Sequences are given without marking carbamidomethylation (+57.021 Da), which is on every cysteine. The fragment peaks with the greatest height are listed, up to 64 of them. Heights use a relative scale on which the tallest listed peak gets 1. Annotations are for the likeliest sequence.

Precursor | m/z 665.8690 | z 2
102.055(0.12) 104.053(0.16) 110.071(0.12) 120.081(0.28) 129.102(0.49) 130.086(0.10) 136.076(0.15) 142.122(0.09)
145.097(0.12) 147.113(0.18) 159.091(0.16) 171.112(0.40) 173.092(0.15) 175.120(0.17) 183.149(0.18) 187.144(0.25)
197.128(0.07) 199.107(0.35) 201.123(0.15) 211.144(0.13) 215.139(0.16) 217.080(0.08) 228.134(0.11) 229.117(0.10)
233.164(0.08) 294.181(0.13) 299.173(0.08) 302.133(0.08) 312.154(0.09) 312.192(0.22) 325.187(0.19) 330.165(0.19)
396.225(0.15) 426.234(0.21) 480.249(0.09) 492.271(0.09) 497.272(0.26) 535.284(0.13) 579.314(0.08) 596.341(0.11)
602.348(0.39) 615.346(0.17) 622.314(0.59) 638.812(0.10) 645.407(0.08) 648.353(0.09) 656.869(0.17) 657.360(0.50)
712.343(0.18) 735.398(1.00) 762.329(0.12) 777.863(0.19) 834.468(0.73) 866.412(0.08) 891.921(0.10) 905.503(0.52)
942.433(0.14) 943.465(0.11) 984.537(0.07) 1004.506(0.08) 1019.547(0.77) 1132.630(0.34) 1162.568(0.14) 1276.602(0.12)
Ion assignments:
* 145.097 = AT-CO internal
* 171.112 = a2
* 173.092 = AT internal
* 175.120 = y1
* 183.149 = PL-CO internal
* 199.107 = b2
* 201.123 = IS internal
* 211.144 = PL internal
* 228.134 = LN internal
* 294.181 = b3-H2O
* 299.173 = LNA internal
* 312.192 = b3
* 325.187 = PLN internal
* 396.225 = PLNA internal
* 426.234 = b4
* 480.249 = b5-NH3
* 497.272 = b5
* 535.284 = y5
* 579.314 = b6-NH3
* 596.341 = b6
* 615.346 = y12++
* 622.314 = y6
* 656.869 = p-H2O++
* 657.360 = p-NH3++
* 735.398 = y7
* 834.468 = y8
* 905.503 = y9
* 1019.547 = y10
* 1132.630 = y11
Best hit: TPLNAVISATTSR 99%
PTMs: none; Elemental formula: C56H99N17O20; Calculated monoisotopic mass: 1329.7252 Da; Error: -1.3 ppm; Bond coverage: 9 of 12; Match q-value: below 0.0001; Neutral mass: 1329.723 Da; Residues the ladder does not order: A9-S12

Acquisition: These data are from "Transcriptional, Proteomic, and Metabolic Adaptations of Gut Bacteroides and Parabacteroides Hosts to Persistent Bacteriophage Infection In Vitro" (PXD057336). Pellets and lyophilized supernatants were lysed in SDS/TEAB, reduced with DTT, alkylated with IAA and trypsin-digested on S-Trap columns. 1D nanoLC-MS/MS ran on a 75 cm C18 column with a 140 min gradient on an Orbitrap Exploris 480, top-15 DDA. Protease: trypsin. Acquisition details: instrument Orbitrap Exploris 480, fragmentation HCD.